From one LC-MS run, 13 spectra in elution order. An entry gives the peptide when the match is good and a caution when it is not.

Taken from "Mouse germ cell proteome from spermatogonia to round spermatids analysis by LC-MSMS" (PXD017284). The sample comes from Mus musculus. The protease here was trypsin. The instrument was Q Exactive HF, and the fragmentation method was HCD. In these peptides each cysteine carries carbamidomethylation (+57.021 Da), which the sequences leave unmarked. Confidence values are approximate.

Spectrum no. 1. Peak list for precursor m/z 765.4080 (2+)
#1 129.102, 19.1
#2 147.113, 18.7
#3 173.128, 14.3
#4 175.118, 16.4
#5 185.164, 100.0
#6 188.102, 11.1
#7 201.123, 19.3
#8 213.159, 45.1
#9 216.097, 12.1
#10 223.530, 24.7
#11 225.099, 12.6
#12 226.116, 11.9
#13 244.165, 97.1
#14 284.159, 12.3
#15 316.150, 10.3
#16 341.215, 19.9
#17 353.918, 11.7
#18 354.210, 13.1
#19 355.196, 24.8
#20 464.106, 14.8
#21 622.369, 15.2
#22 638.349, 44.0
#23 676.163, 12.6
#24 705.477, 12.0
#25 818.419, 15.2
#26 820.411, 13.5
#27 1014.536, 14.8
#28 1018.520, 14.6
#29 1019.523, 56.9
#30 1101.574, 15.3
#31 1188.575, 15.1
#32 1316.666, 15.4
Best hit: LVQSSTYQHIQPK picked at isotope +1 (99%)
Elemental formula: C68H109N19O21
Calculated mass: 1527.8045 Da
Assignments: {"147.11": "y(1)", "244.17": "y(2)", "622.37": "y(5)", "1014.54": "y(8)", "1101.57": "y(9)", "1316.67": "y(11)", "213.16": "b(2)", "341.22": "b(3)", "129.10": "y(1)-H2O", "355.20": "y(3)-NH3", "185.16": "a(2)", "188.10": "internal-QS-CO", "216.10": "internal-QS"}

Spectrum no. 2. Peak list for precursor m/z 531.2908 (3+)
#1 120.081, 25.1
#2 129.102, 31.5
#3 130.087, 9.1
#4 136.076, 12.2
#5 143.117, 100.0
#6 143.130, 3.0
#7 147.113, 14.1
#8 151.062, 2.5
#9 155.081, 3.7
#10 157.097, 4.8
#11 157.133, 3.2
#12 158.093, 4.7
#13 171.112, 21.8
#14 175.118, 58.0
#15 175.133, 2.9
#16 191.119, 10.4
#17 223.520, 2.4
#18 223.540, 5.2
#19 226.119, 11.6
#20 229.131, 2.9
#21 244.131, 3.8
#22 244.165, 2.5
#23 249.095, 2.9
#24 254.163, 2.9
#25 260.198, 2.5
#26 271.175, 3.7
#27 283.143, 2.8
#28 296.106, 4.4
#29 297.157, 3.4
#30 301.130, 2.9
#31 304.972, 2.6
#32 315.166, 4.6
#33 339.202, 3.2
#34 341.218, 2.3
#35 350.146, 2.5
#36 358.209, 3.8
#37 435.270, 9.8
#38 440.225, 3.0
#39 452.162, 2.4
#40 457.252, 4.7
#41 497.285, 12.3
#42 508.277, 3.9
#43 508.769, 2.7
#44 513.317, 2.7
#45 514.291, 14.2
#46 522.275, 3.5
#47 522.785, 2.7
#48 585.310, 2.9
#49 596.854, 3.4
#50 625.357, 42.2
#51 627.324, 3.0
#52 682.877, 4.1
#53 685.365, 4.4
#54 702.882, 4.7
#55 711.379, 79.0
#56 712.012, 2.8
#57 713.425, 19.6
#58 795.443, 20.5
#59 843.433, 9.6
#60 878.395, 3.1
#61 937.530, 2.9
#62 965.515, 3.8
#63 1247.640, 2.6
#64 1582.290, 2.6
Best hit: AVGN[+0.9840]GIQRPLGAPGQR (70%); other (30%)
Assignments: {"175.12": "y(1)", "457.25": "y(4)", "229.13": "y(4)^2", "585.31": "y(6)", "795.44": "y(8)", "596.85": "y(11)^2", "625.36": "y(12)^2", "682.88": "y(13)^2", "711.38": "y(14)^2", "171.11": "b(2)", "158.09": "y(1)-NH3", "440.23": "y(4)-NH3", "143.12": "a(2)", "129.10": "internal-VG-CO", "155.08": "internal-PG", "157.10": "internal-VG", "226.12": "internal-GAP", "254.16": "internal-RP", "339.20": "internal-PLGA"}

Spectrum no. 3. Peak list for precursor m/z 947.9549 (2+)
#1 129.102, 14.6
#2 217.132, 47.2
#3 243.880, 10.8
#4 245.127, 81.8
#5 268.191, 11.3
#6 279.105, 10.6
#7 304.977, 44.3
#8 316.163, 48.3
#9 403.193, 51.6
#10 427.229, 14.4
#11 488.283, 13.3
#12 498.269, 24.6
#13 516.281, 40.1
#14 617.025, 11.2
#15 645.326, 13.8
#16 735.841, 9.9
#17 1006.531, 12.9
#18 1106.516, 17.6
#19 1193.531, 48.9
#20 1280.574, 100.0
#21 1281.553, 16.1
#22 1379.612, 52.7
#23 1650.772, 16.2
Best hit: PFASLVSSSSSAEGTQPSR (90%)
Elemental formula: C79H127N23O31
Calculated mass: 1893.9068 Da
Precursor mass error: -6.1 ppm
Assignments: {"645.33": "y(6)", "1106.52": "y(11)", "1193.53": "y(12)", "1280.57": "y(13)", "1379.61": "y(14)", "1650.77": "y(17)", "245.13": "b(2)", "316.16": "b(3)", "403.19": "b(4)", "516.28": "b(5)", "498.27": "b(5)-H2O", "217.13": "a(2)", "488.28": "a(5)"}

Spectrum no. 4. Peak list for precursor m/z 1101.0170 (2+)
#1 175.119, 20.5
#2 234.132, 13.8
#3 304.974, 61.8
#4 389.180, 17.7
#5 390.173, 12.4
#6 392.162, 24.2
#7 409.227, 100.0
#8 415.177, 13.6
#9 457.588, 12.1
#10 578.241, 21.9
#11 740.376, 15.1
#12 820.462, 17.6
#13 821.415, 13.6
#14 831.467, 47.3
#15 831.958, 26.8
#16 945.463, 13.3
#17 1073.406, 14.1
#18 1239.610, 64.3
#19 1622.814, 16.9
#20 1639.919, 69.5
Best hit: WPMYPASQPPSHPLSDPHR picked at isotope +1 (90%)
Elemental formula: C100H142N28O27S
Calculated mass: 2199.0320 Da
Assignments: {"175.12": "y(1)", "409.23": "y(3)", "821.42": "y(7)", "1239.61": "y(11)", "1622.81": "y(15)", "415.18": "b(3)", "578.24": "b(4)", "392.16": "internal-PMY"}

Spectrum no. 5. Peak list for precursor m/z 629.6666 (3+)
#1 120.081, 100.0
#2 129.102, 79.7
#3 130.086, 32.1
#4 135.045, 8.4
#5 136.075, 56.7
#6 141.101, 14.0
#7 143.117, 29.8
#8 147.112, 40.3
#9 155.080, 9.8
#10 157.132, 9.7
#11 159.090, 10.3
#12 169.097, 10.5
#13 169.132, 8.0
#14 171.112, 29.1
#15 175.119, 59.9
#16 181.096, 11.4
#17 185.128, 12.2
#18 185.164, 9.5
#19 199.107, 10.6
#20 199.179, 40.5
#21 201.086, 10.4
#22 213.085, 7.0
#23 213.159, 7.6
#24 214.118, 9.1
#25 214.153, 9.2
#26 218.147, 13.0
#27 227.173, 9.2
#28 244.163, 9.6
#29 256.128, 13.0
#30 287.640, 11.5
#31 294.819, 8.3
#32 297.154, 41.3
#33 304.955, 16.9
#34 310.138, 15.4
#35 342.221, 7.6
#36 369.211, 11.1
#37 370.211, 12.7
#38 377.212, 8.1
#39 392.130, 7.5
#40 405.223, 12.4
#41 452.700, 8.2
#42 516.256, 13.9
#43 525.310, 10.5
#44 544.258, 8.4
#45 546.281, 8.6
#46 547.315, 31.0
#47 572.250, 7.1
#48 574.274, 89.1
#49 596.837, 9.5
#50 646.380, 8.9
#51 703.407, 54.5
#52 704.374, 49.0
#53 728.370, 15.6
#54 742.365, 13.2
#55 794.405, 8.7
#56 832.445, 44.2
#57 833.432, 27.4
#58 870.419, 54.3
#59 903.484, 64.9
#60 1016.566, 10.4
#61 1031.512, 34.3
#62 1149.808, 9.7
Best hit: RASMQPAQIAEGVGITTR picked at isotope +1 (99%)
Elemental formula: C78H136N26O26S
Calculated mass: 1884.9840 Da
Assignments: {"175.12": "y(1)", "377.21": "y(3)", "547.32": "y(5)", "646.38": "y(6)", "703.41": "y(7)", "832.45": "y(8)", "903.48": "y(9)", "1016.57": "y(10)", "574.27": "b(5)", "287.64": "b(5)^2", "742.37": "b(7)", "870.42": "b(8)", "546.28": "a(5)", "214.12": "internal-GVG", "297.15": "internal-QPA"}

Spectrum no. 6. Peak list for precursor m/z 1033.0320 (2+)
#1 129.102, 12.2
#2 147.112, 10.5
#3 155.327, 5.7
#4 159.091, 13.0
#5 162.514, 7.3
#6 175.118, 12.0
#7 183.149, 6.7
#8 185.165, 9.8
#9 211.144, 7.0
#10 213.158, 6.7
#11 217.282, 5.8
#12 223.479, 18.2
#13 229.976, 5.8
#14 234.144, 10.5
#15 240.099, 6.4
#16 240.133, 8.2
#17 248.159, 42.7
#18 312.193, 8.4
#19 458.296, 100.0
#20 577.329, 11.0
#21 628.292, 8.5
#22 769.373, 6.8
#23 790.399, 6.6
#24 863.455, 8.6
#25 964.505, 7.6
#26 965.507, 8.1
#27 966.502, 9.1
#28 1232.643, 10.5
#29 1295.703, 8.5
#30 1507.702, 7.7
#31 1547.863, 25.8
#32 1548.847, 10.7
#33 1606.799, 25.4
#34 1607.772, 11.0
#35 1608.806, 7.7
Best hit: GQWFHISDTHVQAVPITK picked at isotope +1 (80%); other (20%)
Assignments: {"147.11": "y(1)", "248.16": "y(2)", "458.30": "y(4)", "1295.70": "y(12)", "769.37": "b(6)", "1507.70": "b(13)", "1606.80": "b(14)", "129.10": "y(1)-H2O", "183.15": "internal-PI-CO", "211.14": "internal-PI", "312.19": "internal-PIT", "159.09": "Imm-W"}

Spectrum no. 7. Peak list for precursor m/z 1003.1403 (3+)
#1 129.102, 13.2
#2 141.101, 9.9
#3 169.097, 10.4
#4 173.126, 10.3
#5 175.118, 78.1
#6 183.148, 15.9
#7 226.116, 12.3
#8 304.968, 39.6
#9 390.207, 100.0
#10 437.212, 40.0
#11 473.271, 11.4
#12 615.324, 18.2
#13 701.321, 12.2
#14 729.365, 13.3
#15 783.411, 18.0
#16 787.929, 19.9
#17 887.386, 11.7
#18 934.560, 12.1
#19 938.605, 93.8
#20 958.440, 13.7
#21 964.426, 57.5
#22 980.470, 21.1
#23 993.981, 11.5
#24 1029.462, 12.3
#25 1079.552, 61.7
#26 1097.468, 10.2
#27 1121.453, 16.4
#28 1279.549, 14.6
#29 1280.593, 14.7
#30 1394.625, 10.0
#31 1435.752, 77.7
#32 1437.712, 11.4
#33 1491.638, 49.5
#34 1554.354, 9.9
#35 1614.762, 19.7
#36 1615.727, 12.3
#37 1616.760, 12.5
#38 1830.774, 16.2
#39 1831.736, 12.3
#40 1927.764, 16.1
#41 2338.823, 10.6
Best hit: KMGQAVPAPAGAPPGGQPDYSAAWAEYYR picked at isotope +1 (90%)
Elemental formula: C136H196N36O40S
Calculated mass: 3005.4130 Da
Assignments: {"175.12": "y(1)", "701.32": "y(5)", "887.39": "y(6)", "958.44": "y(7)", "1029.46": "y(8)", "1279.55": "y(10)", "1394.63": "y(11)", "1491.64": "y(12)", "1830.77": "y(16)", "964.43": "y(17)^2", "615.32": "b(6)", "783.41": "b(8)", "1079.55": "b(12)", "980.47": "b(21)-H2O^2", "226.12": "internal-PAG", "437.21": "internal-PPGGQ"}

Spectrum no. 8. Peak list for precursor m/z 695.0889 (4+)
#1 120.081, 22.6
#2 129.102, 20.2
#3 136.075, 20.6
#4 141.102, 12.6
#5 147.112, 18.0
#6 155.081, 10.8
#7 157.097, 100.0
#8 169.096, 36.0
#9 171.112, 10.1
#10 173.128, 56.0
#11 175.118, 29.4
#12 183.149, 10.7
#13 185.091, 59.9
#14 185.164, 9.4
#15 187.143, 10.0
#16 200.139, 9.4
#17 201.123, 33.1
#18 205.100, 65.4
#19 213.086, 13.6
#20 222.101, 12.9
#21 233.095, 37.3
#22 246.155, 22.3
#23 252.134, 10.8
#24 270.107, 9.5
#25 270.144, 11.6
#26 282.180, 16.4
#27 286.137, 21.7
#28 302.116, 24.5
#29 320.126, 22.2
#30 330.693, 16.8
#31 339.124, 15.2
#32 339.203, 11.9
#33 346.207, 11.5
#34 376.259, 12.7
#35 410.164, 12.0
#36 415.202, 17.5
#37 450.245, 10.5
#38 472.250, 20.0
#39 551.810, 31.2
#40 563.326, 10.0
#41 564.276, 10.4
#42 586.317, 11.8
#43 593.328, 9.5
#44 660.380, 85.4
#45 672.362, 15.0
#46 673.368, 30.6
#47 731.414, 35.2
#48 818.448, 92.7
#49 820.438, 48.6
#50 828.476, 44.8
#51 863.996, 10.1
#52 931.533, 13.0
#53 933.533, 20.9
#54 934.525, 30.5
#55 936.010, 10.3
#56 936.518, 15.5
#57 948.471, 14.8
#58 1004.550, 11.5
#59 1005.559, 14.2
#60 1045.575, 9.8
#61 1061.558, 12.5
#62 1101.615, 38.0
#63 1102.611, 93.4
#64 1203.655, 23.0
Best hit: TMSIVSYNHLGNNDGQNLSAPLQFR picked at isotope +1 (90%)
Elemental formula: C119H186N36O39S
Calculated mass: 2775.3399 Da
Assignments: {"175.12": "y(1)", "450.25": "y(3)", "563.33": "y(4)", "660.38": "y(5)", "330.69": "y(5)^2", "731.41": "y(6)", "818.45": "y(7)", "931.53": "y(8)", "1045.58": "y(9)", "233.10": "b(2)", "320.13": "b(3)", "302.12": "b(3)-H2O", "415.20": "b(4)-H2O", "205.10": "a(2)", "282.18": "internal-APL", "339.20": "internal-PLQ", "120.08": "Imm-F", "136.08": "Imm-Y"}

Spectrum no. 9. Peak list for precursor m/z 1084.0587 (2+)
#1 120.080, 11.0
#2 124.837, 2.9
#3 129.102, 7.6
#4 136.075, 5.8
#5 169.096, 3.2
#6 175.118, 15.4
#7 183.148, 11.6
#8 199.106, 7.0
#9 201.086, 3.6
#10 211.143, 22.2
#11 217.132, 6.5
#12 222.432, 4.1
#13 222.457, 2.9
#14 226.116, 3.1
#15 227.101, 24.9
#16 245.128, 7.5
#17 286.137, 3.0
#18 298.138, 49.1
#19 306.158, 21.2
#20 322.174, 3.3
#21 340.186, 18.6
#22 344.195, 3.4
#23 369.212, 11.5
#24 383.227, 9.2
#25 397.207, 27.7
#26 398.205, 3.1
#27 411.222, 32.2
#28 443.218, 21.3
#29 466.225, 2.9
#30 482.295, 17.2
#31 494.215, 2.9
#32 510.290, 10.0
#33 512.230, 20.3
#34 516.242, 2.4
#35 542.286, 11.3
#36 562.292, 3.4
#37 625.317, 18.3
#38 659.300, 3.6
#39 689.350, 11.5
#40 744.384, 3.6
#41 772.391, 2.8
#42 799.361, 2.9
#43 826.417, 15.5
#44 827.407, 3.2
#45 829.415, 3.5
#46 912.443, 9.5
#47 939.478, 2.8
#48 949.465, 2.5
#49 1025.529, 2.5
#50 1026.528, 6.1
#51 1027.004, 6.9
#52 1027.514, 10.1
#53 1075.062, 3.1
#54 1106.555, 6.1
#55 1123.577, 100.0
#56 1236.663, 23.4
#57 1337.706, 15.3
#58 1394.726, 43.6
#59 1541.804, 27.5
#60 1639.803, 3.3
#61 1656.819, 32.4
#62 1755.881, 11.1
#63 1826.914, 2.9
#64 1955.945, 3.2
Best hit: LPEAVDFGTLPSLHFVHMR picked at isotope +1 (99%)
Elemental formula: C100H152N26O26S
Calculated mass: 2165.1092 Da
Assignments: {"175.12": "y(1)", "306.16": "y(2)", "443.22": "y(3)", "542.29": "y(4)", "689.35": "y(5)", "826.42": "y(6)", "1026.53": "y(8)", "1123.58": "y(9)", "562.29": "y(9)^2", "1236.66": "y(10)", "1337.71": "y(11)", "1394.73": "y(12)", "1541.80": "y(13)", "1656.82": "y(14)", "1755.88": "y(15)", "1826.91": "y(16)", "1955.95": "y(17)", "1027.00": "y(18)^2", "211.14": "b(2)", "340.19": "b(3)", "411.22": "b(4)", "510.29": "b(5)", "625.32": "b(6)", "772.39": "b(7)", "829.42": "b(8)", "1106.56": "y(9)-NH3", "1639.80": "y(14)-NH3", "322.17": "b(3)-H2O", "912.44": "b(9)-H2O", "1025.53": "b(10)-H2O", "183.15": "a(2)", "383.23": "a(4)", "482.30": "a(5)", "744.38": "a(7)", "199.11": "internal-PE-CO", "201.09": "internal-EA", "227.10": "internal-PE", "286.14": "internal-AVD", "298.14": "internal-PEA", "369.21": "internal-GTLP", "397.21": "internal-PEAV", "512.23": "internal-PEAVD", "659.30": "internal-PEAVDF", "120.08": "Imm-F", "1027.51": "y(18)^2 iso1"}

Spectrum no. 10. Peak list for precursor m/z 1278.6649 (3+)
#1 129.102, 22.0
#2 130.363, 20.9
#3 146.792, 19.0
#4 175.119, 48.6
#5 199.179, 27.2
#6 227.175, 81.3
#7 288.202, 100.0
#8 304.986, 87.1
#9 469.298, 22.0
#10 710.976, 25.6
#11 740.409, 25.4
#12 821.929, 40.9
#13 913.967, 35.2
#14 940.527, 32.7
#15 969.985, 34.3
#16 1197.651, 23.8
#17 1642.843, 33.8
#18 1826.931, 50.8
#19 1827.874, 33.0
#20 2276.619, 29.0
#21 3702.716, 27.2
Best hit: LLLENQGEAGGSLGSQPLLQPSPYGQSGISLSHLDLR picked at isotope +2 (90%)
Elemental formula: C167H271N47O56
Calculated mass: 3830.9803 Da
Assignments: {"175.12": "y(1)", "288.20": "y(2)", "740.41": "y(6)", "940.53": "y(8)", "1197.65": "y(11)", "1642.84": "y(15)", "821.93": "y(15)^2", "1826.93": "y(17)", "913.97": "y(17)^2", "227.18": "b(2)", "469.30": "b(4)", "199.18": "a(2)"}

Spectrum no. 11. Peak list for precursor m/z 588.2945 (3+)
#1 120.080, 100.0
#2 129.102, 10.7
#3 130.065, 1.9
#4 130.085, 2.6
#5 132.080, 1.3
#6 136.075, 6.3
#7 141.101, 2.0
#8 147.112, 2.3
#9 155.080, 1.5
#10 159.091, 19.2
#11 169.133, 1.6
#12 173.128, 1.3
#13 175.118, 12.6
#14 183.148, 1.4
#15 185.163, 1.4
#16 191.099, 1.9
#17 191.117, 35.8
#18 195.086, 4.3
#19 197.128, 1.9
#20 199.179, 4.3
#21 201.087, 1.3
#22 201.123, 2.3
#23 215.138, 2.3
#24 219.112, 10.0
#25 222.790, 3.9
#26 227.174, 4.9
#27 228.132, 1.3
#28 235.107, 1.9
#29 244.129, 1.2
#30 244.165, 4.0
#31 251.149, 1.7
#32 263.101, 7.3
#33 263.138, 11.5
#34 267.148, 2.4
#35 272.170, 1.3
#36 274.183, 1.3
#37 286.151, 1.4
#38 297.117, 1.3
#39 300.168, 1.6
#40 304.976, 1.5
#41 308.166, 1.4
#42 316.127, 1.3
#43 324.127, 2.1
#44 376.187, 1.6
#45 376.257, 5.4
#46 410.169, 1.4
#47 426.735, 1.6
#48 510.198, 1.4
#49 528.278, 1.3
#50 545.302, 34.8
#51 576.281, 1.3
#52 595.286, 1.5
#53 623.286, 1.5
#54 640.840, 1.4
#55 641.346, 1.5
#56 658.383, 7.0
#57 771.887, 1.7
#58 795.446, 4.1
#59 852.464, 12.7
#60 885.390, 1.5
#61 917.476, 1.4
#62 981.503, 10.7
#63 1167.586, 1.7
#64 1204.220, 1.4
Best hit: AFFDLWEGHIPSSVR picked at isotope +2 (99%)
Elemental formula: C83H117N21O22
Calculated mass: 1759.8682 Da
Assignments: {"175.12": "y(1)", "274.18": "y(2)", "545.30": "y(5)", "658.38": "y(6)", "795.45": "y(7)", "852.46": "y(8)", "426.74": "y(8)^2", "981.50": "y(9)", "1167.59": "y(10)", "640.84": "y(11)^2", "771.89": "y(13)^2", "219.11": "b(2)", "528.28": "y(5)-NH3", "576.28": "b(5)-H2O", "191.12": "a(2)", "195.09": "internal-GH", "235.11": "internal-FD-CO", "251.15": "internal-HI", "263.10": "internal-FD", "300.17": "internal-LW", "316.13": "internal-WE", "324.13": "internal-EGH", "376.19": "internal-FDL", "410.17": "internal-FFD", "120.08": "Imm-F", "159.09": "Imm-W", "641.35": "y(11)^2 iso1"}

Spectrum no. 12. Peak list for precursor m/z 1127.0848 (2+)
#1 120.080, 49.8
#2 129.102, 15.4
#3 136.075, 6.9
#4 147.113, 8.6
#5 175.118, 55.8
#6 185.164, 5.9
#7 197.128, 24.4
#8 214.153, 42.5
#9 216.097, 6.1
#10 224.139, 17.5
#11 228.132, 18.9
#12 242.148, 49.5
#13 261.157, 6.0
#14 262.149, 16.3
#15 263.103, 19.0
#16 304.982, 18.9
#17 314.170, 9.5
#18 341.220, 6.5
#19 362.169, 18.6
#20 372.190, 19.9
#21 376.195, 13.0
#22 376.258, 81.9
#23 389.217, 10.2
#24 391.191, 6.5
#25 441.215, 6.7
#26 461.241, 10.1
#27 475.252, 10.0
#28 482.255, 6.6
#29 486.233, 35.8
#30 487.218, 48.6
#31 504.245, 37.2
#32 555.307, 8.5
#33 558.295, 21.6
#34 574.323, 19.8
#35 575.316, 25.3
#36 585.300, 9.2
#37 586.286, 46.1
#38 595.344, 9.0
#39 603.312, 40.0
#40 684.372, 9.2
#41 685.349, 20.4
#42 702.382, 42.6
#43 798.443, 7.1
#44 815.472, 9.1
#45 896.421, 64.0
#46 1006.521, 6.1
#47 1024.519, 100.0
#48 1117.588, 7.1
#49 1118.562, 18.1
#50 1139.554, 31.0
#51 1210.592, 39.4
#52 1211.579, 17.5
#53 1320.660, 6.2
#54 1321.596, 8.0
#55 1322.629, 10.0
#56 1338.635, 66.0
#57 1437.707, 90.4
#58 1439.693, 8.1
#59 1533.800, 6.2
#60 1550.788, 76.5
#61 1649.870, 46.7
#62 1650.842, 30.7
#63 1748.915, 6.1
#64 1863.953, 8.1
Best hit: QLFDVVIVQADKPNFFTDR picked at isotope +1 (99%)
Elemental formula: C104H158N26O30
Calculated mass: 2251.1637 Da
Assignments: {"175.12": "y(1)", "391.19": "y(3)", "896.42": "y(7)", "1024.52": "y(8)", "1139.55": "y(9)", "1210.59": "y(10)", "1338.64": "y(11)", "1437.71": "y(12)", "1550.79": "y(13)", "1649.87": "y(14)", "1748.92": "y(15)", "1863.95": "y(16)", "242.15": "b(2)", "389.22": "b(3)", "504.25": "b(4)", "603.31": "b(5)", "702.38": "b(6)", "815.47": "b(7)", "1006.52": "y(8)-H2O", "1321.60": "y(11)-NH3", "224.14": "b(2)-H2O", "372.19": "b(3)-NH3", "486.23": "b(4)-H2O", "487.22": "b(4)-NH3", "585.30": "b(5)-H2O", "586.29": "b(5)-NH3", "684.37": "b(6)-H2O", "685.35": "b(6)-NH3", "798.44": "b(7)-NH3", "214.15": "a(2)", "575.32": "a(5)", "1117.59": "prec-H2O^2", "228.13": "internal-VQ", "261.16": "internal-LF", "263.10": "internal-FD", "314.17": "internal-DVV", "341.22": "internal-IVQ", "362.17": "internal-FDV", "461.24": "internal-FDVV", "475.25": "internal-LFDV", "120.08": "Imm-F"}

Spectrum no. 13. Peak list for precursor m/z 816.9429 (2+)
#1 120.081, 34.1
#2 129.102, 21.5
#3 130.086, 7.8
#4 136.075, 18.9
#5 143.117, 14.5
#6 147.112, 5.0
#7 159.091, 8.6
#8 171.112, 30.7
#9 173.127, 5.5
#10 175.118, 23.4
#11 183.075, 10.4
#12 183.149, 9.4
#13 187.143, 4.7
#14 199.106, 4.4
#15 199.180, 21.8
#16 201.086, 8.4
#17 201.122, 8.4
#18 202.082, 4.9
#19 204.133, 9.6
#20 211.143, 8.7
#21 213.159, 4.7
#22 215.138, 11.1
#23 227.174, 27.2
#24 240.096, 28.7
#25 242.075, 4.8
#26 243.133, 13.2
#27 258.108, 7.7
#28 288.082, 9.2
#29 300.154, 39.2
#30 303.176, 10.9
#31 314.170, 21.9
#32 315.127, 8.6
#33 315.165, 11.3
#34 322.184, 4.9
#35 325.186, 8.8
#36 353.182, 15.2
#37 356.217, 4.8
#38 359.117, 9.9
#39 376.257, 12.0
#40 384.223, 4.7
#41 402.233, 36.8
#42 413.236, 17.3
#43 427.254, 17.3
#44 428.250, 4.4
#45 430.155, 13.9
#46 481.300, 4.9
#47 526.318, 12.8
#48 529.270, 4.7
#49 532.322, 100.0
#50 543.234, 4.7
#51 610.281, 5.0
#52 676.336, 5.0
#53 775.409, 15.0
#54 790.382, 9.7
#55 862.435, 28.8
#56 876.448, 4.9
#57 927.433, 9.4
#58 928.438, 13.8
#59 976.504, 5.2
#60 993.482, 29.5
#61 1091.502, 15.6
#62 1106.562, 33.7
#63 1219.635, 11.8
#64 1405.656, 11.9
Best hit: VAELLLMSGADPLFR picked at isotope +1 (99%)
Elemental formula: C74H122N18O21S
Calculated mass: 1630.8753 Da
Assignments: {"175.12": "y(1)", "322.18": "y(2)", "532.32": "y(4)", "775.41": "y(7)", "862.44": "y(8)", "993.48": "y(9)", "1106.56": "y(10)", "1219.64": "y(11)", "171.11": "b(2)", "300.15": "b(3)", "413.24": "b(4)", "526.32": "b(5)", "143.12": "a(2)", "183.08": "internal-AE-H2O", "183.15": "internal-PL-CO", "199.18": "internal-LL-CO", "201.09": "internal-AE", "211.14": "internal-PL", "215.14": "internal-EL-CO", "227.17": "internal-LL", "243.13": "internal-EL", "314.17": "internal-AEL", "356.22": "internal-ELL", "427.25": "internal-AELL", "120.08": "Imm-F"}